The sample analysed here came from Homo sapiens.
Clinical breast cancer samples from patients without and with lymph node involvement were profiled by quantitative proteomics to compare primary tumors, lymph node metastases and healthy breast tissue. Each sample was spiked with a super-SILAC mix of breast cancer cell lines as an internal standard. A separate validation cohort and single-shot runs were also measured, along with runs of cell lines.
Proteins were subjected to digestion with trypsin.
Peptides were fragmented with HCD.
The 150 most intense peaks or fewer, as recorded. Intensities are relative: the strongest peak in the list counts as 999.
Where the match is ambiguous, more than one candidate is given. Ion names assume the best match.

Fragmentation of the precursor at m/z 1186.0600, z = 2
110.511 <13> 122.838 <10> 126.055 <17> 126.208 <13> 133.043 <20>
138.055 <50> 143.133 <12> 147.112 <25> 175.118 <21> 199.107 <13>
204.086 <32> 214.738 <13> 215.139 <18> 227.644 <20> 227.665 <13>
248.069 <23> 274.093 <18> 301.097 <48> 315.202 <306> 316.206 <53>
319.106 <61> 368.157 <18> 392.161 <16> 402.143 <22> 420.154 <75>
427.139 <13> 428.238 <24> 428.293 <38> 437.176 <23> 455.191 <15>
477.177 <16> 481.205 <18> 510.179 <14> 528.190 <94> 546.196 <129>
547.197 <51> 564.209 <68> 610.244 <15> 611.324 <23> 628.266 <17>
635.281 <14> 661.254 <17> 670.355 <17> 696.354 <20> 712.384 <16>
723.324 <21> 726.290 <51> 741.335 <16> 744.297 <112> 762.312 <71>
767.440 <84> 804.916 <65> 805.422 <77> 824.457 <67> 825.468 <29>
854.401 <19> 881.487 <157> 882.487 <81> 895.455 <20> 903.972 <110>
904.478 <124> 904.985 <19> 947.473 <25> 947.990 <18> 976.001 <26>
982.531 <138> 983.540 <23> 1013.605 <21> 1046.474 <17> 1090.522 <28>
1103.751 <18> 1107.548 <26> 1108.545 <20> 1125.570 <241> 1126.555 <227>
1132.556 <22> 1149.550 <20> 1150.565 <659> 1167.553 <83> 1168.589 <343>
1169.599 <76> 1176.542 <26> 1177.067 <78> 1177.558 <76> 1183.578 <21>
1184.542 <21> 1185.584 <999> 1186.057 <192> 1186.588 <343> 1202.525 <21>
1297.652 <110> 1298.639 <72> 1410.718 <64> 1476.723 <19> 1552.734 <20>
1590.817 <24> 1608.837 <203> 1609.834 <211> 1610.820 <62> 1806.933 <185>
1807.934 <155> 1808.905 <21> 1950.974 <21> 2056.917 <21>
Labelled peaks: y12 = 1168.589 | y3 = 315.202 | y16 isotope = 1609.834 | y16 = 1608.837 | y18 = 1806.933 | y10 = 881.487 | y18 isotope = 1807.934 | y11 = 982.531 | b6-18 = 546.196 | y18(2+) isotope = 904.478 | b8-18 = 744.297 | y18(2+) = 903.972 | y13 = 1297.652 | y8 = 767.440 | y10 isotope = 882.487 | prec-17(2+) = 1177.067 | y16(2+) isotope = 805.422 | prec-17(2+) isotope = 1177.558 | y12 isotope = 1169.599 | b4 = 420.154 | b8 = 762.312 | b6 = 564.209 | y9 = 824.457 | y16(2+) = 804.916 | y14 = 1410.718 | b3 = 319.106 | y3 isotope = 316.206 | b6-18 isotope = 547.197 | b3-18 = 301.097 | y4 = 428.293 | y20(2+) = 976.001 | y19(2+) = 947.473 | y1 = 147.112 | y16-18 = 1590.817 | b2 = 248.069 | y11 isotope = 983.540 | b4-18 = 402.143 | b12 = 1202.525 | y20 = 1950.974 | a1 = 133.043 | y18-17(2+) = 895.455 | y18(2+) 2nd isotope = 904.985 | internal TL = 215.139 | b7 = 661.254 | a4 = 392.161 | b5 = 477.177 | internal PT = 199.107
Call: C(+57.02)SATGSPTPTLEWTGGPGGQLPAK with an M+1 precursor, probability 90%
PTMs: carbamidomethylation on C1
Molecular formula: C102H160N28O35S
Calculated monoisotopic mass: 2369.1322 Da
Backbone bonds with an ion: 17 of 23
Protein: Basement membrane-specific heparan sulfate proteoglycan core protein (HSPG2, P98160)
Protein positions: 1887-1910